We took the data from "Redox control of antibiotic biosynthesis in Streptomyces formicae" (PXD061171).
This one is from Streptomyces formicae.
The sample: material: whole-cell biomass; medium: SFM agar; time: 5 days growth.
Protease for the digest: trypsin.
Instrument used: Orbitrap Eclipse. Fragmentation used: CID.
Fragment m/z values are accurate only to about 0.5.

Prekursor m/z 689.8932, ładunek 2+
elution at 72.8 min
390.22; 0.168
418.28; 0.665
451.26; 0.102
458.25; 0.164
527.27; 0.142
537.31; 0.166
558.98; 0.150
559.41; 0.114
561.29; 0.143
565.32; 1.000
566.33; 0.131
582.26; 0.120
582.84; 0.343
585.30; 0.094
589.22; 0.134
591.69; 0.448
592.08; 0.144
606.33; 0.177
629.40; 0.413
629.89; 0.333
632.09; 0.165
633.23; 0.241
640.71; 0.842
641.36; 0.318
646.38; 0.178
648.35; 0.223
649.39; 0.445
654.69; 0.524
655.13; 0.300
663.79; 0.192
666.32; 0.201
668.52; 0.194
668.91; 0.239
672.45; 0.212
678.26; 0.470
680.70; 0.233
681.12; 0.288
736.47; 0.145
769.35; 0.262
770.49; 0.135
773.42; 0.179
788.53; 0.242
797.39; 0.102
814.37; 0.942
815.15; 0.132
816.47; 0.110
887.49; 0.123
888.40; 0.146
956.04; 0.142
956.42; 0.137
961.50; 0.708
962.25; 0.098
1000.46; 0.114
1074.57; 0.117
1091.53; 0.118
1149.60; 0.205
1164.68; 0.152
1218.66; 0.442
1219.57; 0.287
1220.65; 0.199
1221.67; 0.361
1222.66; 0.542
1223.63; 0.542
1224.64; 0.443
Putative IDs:
1) [TMTpro]-LFPPGPYGAR, probability 0.90
Modified residues: a TMTpro tag on the N-terminus | Calculated monoisotopic mass: 1377.7730 Da | Bond coverage: 3 of 9 | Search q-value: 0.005 | Protein match: Cytochrome P450 (KY5_3474, A0A291QA39) | Position in protein: 315-324 | Protein's organism: Streptomyces formicae | Precursor neutral mass: 1377.772 Da | Residues the ladder does not order: P3-G5, P6-R10
Explained peaks:
390.22; 0.168 a1
418.28; 0.665 b1
451.26; 0.102 unassigned
458.25; 0.164 unassigned
527.27; 0.142 unassigned
537.31; 0.166 a2
558.98; 0.150 unassigned
559.41; 0.114 unassigned
561.29; 0.143 unassigned
565.32; 1.000 b2
566.33; 0.131 b2 M+1
582.26; 0.120 unassigned
582.84; 0.343 unassigned
585.30; 0.094 unassigned
589.22; 0.134 unassigned
591.69; 0.448 unassigned
592.08; 0.144 unassigned
606.33; 0.177 unassigned
629.40; 0.413 unassigned
629.89; 0.333 unassigned
632.09; 0.165 unassigned
633.23; 0.241 unassigned
640.71; 0.842 unassigned
641.36; 0.318 unassigned
646.38; 0.178 unassigned
648.35; 0.223 unassigned
649.39; 0.445 unassigned
654.69; 0.524 unassigned
655.13; 0.300 unassigned
663.79; 0.192 unassigned
666.32; 0.201 unassigned
668.52; 0.194 unassigned
668.91; 0.239 unassigned
672.45; 0.212 unassigned
678.26; 0.470 unassigned
680.70; 0.233 unassigned
681.12; 0.288 parent-H2O(2+)
736.47; 0.145 unassigned
769.35; 0.262 unassigned
770.49; 0.135 unassigned
773.42; 0.179 unassigned
788.53; 0.242 unassigned
797.39; 0.102 y8-NH3
814.37; 0.942 y8
815.15; 0.132 unassigned
816.47; 0.110 b5
887.49; 0.123 unassigned
888.40; 0.146 unassigned
956.04; 0.142 unassigned
956.42; 0.137 unassigned
961.50; 0.708 y9
962.25; 0.098 unassigned
1000.46; 0.114 unassigned
1074.57; 0.117 unassigned
1091.53; 0.118 unassigned
1149.60; 0.205 unassigned
1164.68; 0.152 unassigned
1218.66; 0.442 unassigned
1219.57; 0.287 unassigned
1220.65; 0.199 unassigned
1221.67; 0.361 unassigned
1222.66; 0.542 unassigned
1223.63; 0.542 unassigned
1224.64; 0.443 unassigned